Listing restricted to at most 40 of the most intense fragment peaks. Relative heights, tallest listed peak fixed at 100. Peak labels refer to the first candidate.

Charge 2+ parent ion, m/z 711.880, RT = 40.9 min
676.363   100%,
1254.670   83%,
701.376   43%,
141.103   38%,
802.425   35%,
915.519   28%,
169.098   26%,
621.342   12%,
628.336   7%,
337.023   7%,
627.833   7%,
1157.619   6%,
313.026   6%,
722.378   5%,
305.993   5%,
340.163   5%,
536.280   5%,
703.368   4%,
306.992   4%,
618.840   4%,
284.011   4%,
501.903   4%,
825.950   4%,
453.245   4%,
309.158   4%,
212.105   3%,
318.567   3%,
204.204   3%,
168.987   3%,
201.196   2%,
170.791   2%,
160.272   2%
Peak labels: 701.376 is y_6 | 802.425 is y_7 | 915.519 is y_8 | 1157.619 is y_10 | 1254.670 is y_11 | 627.833 is y_11++ | 676.363 is y_12++ | 169.098 is b_2 | 621.342 is b_6 | 722.378 is b_7 | 618.840 is y_11-H2O++ | 141.103 is a_2 | 703.368 is prec-NH3++ | 212.105 is PN internal | 309.158 is PPN internal | 340.163 is PNQ internal | 453.245 is PNQL internal | 628.336 is y_11++ 13C
Leading candidate: APPNQLTPAVQMR
ID confidence: 90%
Modifications: none
Elemental formula: C61H103N19O18S
Explained intensity: 88%
Species: Homo sapiens
Precursor neutral mass: 1421.745 Da
Order taken from the database: N4-Q5, P8-R13

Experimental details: Derived from Homo sapiens. MS2 fragmentation method: HCD.